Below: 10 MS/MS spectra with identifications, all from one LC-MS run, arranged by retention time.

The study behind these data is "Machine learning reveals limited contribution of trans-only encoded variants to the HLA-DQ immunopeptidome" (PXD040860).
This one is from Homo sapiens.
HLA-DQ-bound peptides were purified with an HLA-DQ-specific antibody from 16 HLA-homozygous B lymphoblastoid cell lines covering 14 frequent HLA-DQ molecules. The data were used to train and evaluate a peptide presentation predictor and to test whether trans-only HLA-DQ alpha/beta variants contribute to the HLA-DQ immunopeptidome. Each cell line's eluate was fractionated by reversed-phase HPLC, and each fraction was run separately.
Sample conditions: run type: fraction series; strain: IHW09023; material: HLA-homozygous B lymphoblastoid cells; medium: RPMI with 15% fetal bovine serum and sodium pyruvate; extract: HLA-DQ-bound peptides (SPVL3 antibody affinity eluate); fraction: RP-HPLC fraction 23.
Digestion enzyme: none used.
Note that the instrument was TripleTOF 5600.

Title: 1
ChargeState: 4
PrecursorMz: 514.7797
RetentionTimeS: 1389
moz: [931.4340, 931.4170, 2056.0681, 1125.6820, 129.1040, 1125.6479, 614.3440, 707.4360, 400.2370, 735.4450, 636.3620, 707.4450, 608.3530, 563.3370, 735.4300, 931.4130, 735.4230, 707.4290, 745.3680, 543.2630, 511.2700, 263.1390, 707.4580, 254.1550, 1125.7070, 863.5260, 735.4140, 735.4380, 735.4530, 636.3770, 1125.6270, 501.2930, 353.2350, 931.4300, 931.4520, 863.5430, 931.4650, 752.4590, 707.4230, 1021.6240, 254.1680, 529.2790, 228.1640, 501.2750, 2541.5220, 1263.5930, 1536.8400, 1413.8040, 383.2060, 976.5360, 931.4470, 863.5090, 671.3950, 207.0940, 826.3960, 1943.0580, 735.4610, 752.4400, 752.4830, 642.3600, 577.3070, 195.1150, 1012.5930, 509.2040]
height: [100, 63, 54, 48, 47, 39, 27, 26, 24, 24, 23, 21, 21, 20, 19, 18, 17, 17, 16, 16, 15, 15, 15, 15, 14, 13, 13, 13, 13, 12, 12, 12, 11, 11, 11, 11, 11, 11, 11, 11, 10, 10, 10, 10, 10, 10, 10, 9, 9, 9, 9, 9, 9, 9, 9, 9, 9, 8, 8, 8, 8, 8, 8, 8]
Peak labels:
| m/z | ion |
|---|---|
| 263.1390 | y2 +MI |
| 1125.6479 | y9 |
| 563.3370 | y9(2+) |
| 400.2370 | b3 +RDK |
| 529.2790 | b4 +E |
| 642.3600 | b5 +I |
| 745.3680 | b6 +C |
| 931.4300 | b8 +AD |
| 383.2060 | b3-NH3 |
| 511.2700 | b4-H2O |
| 501.2750 | a4 |
| 2056.0681 | precursor |
Ranking:
#1 RDKEICADPRVPWVKMI (prob. 90%)
Precursor error: +6.8 ppm
Explained intensity: 21%
Order not shown by the fragments: R1-K3, A7-D8, P9-K15, M16-I17

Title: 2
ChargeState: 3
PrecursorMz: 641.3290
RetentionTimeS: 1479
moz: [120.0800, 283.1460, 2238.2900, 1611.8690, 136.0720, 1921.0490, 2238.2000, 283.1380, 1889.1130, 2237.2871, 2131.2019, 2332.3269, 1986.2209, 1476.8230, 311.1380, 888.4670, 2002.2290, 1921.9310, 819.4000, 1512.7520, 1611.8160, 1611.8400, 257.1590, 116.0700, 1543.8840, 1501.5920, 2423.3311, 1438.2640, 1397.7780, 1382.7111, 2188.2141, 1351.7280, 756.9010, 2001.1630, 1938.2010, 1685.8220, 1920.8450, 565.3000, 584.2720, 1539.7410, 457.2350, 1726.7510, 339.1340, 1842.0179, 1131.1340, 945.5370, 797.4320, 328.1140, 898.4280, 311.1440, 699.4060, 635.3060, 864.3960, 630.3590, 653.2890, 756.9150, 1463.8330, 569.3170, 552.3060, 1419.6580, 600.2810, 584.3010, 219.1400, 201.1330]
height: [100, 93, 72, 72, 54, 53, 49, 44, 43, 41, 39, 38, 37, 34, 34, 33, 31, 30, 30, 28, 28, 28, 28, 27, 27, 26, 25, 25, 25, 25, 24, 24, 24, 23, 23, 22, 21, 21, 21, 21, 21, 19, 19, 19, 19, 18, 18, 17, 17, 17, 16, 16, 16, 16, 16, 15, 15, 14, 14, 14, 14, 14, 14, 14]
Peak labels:
| m/z | ion |
|---|---|
| 584.2720 | y4 |
| 457.2350 | y7(2+) +ETV |
| 1397.7780 | y11 |
| 1512.7520 | y12 +D |
| 756.9010 | y12(2+) |
| 1611.8400 | y13 +V |
| 311.1380 | b2 +FY |
| 797.4320 | y13-H2O(2+) |
| 864.3960 | b7-NH3 |
| 283.1460 | a2 |
| 635.3060 | precursor-H2O(3+) |
| 120.0800 | immonium F |
Ranking:
#1 FYVDLDKKETVWHLE (prob. 90%)
Precursor error: +1.6 ppm
Explained intensity: 23%
Order not shown by the fragments: F1-Y2, L5-K8, E9-V11, W12-E15

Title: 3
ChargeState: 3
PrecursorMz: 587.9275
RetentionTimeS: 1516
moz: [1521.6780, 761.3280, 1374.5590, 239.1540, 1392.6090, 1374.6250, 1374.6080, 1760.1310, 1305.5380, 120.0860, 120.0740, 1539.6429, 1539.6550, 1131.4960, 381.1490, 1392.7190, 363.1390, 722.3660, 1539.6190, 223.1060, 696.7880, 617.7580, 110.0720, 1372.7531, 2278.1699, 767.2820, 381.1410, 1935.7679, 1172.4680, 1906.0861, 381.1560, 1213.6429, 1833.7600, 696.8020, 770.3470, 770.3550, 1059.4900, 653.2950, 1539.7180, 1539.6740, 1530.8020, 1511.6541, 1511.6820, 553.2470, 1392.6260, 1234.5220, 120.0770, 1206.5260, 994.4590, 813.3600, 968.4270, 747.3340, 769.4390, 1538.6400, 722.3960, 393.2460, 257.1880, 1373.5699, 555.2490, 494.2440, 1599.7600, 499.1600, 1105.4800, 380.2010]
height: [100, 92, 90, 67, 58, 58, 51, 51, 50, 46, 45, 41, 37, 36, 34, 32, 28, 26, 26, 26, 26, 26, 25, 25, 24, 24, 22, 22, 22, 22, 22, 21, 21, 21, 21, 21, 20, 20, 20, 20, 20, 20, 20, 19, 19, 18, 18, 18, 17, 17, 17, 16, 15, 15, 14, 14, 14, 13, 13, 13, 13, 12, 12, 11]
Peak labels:
| m/z | ion |
|---|---|
| 223.1060 | y2 +FG |
| 381.1490 | b3 +NEH |
| 494.2440 | b4 +L |
| 722.3660 | b6 +ID |
| 968.4270 | b8 +MD |
| 1105.4800 | b9 +H |
| 553.2470 | b9(2+) |
| 1234.5220 | b10 +E |
| 617.7580 | b10(2+) |
| 1305.5380 | b11 +A |
| 653.2950 | b11(2+) |
| 1392.6090 | b12 +S |
| 696.8020 | b12(2+) |
| 1539.6550 | b13 +F |
| 770.3470 | b13(2+) |
| 363.1390 | b3-H2O |
| 1374.5590 | b12-H2O |
| 1521.6780 | b13-H2O |
| 761.3280 | b13-H2O(2+) |
| 1206.5260 | a10 |
| 1511.6820 | a13 |
| 380.2010 | internal-EHL |
| 499.1600 | internal-DMDH |
| 110.0720 | immonium H |
Ranking:
#1 NEHLIDMDHEASFFG (prob. 99%)
Precursor error: +8.1 ppm
Explained intensity: 44%
Order not shown by the fragments: N1-H3, I5-D6, M7-D8, F14-G15

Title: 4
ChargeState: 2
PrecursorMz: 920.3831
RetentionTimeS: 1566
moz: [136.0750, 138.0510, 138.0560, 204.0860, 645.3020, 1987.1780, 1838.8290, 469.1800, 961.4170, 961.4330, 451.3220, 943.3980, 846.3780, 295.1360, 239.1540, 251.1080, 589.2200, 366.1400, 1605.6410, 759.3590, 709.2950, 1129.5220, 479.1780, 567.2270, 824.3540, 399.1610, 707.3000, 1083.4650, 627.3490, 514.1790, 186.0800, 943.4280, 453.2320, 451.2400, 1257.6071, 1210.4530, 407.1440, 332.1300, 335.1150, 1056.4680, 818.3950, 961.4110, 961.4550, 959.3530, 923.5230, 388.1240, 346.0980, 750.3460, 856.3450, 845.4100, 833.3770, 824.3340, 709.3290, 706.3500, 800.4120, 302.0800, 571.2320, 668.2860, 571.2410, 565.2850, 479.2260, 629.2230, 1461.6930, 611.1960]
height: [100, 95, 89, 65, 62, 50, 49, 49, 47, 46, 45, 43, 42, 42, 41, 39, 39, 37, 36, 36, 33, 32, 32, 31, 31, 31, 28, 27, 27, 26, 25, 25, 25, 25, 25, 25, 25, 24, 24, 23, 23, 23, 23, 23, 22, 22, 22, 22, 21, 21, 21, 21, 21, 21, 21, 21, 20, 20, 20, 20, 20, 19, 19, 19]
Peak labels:
| m/z | ion |
|---|---|
| 295.1360 | y2 +FE |
| 1605.6410 | y14 |
| 846.3780 | b7 |
| 961.4110 | b8 +D |
| 1129.5220 | b10 +PA |
| 332.1300 | b3-H2O |
| 943.3980 | b8-H2O |
| 818.3950 | a7 |
| 136.0750 | immonium Y |
Ranking:
#1 HPDSVFYDPADDDAFE (prob. 90%)
Precursor error: +13.3 ppm
Explained intensity: 17%
Order not shown by the fragments: H1-P2, D3-Y7, P9-A10, D11-A14, F15-E16

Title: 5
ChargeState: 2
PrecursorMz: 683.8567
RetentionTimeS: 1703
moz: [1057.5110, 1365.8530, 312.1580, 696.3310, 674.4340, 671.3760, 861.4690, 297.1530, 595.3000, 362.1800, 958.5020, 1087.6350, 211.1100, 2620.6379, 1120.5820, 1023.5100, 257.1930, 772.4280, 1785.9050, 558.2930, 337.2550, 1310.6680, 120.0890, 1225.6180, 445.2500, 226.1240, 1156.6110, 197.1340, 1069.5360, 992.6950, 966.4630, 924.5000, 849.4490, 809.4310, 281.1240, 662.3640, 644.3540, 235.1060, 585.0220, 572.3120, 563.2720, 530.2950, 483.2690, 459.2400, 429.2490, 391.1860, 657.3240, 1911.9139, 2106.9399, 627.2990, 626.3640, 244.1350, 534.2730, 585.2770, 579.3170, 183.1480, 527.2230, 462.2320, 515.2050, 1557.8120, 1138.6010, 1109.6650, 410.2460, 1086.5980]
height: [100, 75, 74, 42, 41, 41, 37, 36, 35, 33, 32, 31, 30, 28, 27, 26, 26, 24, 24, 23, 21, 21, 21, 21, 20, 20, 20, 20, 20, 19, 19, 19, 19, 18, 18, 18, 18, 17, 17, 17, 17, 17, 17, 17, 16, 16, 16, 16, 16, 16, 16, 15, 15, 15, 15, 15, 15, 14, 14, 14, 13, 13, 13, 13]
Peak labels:
| m/z | ion |
|---|---|
| 281.1240 | y2 +FD |
| 595.3000 | y5 +ADK |
| 696.3310 | y6 +T |
| 1057.5110 | y9 +DFV |
| 1156.6110 | y10 +V |
| 627.2990 | y11(2+) +P |
| 572.3120 | b5 |
| 671.3760 | b6 +V |
| 772.4280 | b7 +T |
| 958.5020 | b9 +AD |
| 1086.5980 | b10 +K |
| 391.1860 | y3-H2O |
| 1138.6010 | y10-H2O |
| 1069.5360 | b10-NH3 |
| 183.1480 | a2 |
| 312.1580 | internal-PVD |
| 362.1800 | internal-VDF |
| 558.2930 | internal-PVDFV |
Ranking:
#1 LPVDFVTADKFD (prob. 99%)
Precursor error: +12.6 ppm
Explained intensity: 36%
Order not shown by the fragments: D4-F5, A8-D9, F11-D12

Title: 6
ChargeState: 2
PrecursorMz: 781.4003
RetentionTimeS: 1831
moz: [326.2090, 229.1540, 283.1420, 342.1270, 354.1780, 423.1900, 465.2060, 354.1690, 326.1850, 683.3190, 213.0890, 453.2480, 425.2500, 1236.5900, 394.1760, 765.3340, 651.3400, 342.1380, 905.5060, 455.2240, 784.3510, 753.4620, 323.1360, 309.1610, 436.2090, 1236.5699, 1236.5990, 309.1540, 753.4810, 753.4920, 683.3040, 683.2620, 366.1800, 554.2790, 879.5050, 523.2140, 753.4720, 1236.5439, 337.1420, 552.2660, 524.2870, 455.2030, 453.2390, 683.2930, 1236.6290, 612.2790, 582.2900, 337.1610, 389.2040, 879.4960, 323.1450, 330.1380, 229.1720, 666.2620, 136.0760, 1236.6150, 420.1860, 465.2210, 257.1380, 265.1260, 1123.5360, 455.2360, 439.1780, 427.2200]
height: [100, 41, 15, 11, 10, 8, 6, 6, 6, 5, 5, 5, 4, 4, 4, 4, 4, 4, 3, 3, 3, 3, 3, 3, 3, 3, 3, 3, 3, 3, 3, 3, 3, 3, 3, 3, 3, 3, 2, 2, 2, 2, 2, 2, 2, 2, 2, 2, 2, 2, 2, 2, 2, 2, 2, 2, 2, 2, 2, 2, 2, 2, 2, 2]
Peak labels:
| m/z | ion |
|---|---|
| 229.1540 | y2 +PL |
| 326.2090 | y3 +P |
| 879.4960 | y8 |
| 330.1380 | b3 +AEE |
| 612.2790 | b6 +PNA |
| 683.3040 | b7 +A |
| 1123.5360 | b11 |
| 1236.5699 | b12 +I |
| 523.2140 | b5-H2O |
| 666.2620 | b7-NH3 |
| 765.3340 | b8-NH3 |
| 213.0890 | internal-PD |
| 283.1420 | internal-PNA |
| 342.1270 | internal-PDE |
| 354.1780 | internal-PNAA |
| 453.2480 | internal-PNAAV |
| 455.2240 | internal-PDEI |
| 552.2660 | internal-PDEIP |
Ranking:
#1 AEEPNAAVPDEIPPL (prob. 90%)
Precursor error: +12.1 ppm
Explained intensity: 61%
Order not shown by the fragments: A1-E3, P4-A6, V8-E11, P14-L15

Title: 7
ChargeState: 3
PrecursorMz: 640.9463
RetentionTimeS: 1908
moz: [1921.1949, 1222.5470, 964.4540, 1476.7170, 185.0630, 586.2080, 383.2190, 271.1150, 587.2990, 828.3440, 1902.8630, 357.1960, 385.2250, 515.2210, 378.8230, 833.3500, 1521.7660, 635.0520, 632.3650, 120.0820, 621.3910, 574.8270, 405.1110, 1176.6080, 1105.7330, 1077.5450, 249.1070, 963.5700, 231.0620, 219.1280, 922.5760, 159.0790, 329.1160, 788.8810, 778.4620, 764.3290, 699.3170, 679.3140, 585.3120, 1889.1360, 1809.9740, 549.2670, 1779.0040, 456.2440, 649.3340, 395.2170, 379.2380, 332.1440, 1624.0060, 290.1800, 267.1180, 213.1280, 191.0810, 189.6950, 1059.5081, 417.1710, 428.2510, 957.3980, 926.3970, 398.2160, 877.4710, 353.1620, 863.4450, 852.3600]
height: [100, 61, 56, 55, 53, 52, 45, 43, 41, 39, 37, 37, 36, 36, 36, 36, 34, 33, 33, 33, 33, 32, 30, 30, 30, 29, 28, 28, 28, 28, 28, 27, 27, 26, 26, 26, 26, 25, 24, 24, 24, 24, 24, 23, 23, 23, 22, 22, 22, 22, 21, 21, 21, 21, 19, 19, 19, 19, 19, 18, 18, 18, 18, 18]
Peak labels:
| m/z | ion |
|---|---|
| 271.1150 | y2 +HD |
| 586.2080 | y5 +ADE |
| 699.3170 | y6 +L |
| 828.3440 | y7 +E |
| 957.3980 | y8 +E |
| 1476.7170 | y12 |
| 231.0620 | b2 +DD |
| 764.3290 | b6 |
| 964.4540 | b8 +SL |
| 1222.5470 | b10 +EE |
| 833.3500 | b7-H2O |
| 417.1710 | b7-H2O(2+) |
Ranking:
#1 DDDVYRSLEELADEHD (prob. 90%)
Precursor error: +7.8 ppm
Explained intensity: 24%
Order not shown by the fragments: D3-V4, Y5-R6, S7-L8, A12-E14, H15-D16

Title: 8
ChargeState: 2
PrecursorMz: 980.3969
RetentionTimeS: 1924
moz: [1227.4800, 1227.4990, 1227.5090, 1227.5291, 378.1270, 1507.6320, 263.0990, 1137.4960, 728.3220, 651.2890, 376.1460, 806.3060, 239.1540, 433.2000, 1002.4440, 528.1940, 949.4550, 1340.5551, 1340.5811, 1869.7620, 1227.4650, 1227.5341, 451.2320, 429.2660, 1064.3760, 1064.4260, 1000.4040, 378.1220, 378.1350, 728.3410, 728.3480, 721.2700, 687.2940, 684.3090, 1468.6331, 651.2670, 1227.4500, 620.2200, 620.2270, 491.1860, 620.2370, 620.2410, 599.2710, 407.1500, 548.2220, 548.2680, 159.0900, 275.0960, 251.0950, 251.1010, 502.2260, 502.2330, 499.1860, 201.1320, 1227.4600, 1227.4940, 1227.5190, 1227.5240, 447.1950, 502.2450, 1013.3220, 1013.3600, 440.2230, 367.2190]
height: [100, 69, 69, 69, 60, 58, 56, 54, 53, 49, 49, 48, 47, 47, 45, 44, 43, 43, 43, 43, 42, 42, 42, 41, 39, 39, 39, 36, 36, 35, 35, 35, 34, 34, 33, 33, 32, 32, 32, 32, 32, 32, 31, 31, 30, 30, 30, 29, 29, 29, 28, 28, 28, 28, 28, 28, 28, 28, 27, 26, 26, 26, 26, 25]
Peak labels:
| m/z | ion |
|---|---|
| 433.2000 | y3 +EER |
| 548.2220 | y4 +D |
| 806.3060 | y6 +EE |
| 1064.4260 | y8 +EE |
| 1227.4650 | y9 +Y |
| 1340.5551 | y10 +I |
| 376.1460 | b3 +[Acetyl]-ADF |
| 491.1860 | b4 +D |
| 620.2200 | b5 +E |
Ranking:
#1 [Acetyl]-ADFDEIYEEEEDEER (prob. 90%)
Precursor error: +12.8 ppm
Explained intensity: 15%
Order not shown by the fragments: A1-F3, E13-R15

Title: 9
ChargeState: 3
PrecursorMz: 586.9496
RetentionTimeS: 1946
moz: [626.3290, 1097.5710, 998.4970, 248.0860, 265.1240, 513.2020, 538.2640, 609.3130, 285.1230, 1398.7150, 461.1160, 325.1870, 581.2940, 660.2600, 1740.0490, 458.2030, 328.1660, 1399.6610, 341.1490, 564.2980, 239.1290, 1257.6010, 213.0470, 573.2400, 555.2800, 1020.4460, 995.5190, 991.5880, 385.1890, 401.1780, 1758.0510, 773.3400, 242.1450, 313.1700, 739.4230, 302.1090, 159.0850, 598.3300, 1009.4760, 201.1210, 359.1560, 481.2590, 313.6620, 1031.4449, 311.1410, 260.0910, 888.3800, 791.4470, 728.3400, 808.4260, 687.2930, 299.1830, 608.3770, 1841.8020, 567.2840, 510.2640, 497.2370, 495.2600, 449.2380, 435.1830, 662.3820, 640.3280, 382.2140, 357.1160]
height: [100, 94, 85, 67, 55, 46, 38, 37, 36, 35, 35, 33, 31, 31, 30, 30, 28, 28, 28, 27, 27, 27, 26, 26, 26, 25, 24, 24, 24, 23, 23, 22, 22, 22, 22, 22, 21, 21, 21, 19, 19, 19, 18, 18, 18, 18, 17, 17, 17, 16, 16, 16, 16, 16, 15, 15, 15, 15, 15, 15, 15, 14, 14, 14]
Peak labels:
| m/z | ion |
|---|---|
| 248.0860 | y2 +DN |
| 1020.4460 | y9 |
| 242.1450 | b2 +IQ |
| 299.1830 | b3 +G |
| 555.2800 | b6 +AAN |
| 626.3290 | b7 +A |
| 739.4230 | b8 +L |
| 998.4970 | b11 +SGD |
| 1097.5710 | b12 +V |
| 1398.7150 | b14 +WD |
| 458.2030 | y4-H2O |
| 538.2640 | b6-NH3 |
| 609.3130 | b7-NH3 |
| 808.4260 | b9-H2O |
| 598.3300 | a7 |
| 581.2940 | precursor-NH3(3+) |
| 260.0910 | internal-SGD |
| 328.1660 | internal-QGAA |
| 359.1560 | internal-SGDV |
Ranking:
#1 IQGAANALSGDVWDIDN (prob. 99%)
Precursor error: +2.8 ppm
Explained intensity: 42%
Order not shown by the fragments: I1-Q2, A4-N6, S9-D11, W13-D14, D16-N17

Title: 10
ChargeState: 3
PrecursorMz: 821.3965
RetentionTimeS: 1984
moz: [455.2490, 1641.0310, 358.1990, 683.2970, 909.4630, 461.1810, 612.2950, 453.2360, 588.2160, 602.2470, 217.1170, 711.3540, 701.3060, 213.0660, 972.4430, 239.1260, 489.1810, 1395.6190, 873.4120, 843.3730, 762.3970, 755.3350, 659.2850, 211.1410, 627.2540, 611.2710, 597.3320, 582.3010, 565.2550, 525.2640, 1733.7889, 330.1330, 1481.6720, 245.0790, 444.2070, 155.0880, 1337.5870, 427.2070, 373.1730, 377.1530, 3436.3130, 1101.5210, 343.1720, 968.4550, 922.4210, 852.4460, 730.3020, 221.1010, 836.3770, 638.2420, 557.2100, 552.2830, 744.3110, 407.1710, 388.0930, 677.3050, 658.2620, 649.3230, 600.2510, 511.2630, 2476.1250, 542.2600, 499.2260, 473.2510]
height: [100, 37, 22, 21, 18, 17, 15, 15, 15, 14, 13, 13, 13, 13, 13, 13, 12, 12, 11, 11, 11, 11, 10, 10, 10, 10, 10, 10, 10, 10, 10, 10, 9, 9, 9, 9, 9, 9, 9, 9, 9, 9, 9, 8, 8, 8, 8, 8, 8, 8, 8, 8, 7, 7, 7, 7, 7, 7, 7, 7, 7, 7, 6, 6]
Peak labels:
| m/z | ion |
|---|---|
| 358.1990 | y3 +PLE |
| 455.2490 | y4 +P |
| 909.4630 | y8 |
| 602.2470 | b5 |
| 701.3060 | b6 +V |
| 843.3730 | b8 +AA |
| 972.4430 | b9 +E |
| 683.2970 | b6-H2O |
| 330.1330 | internal-AEE |
| 649.3230 | internal-PDEIPP |
Ranking:
#1 IDEDEVAAEEPNAAVPDEIPPLE (prob. 90%)
Precursor error: +11.9 ppm
Explained intensity: 29%
Order not shown by the fragments: I1-E5, E10-V15, P16-I19, P21-E23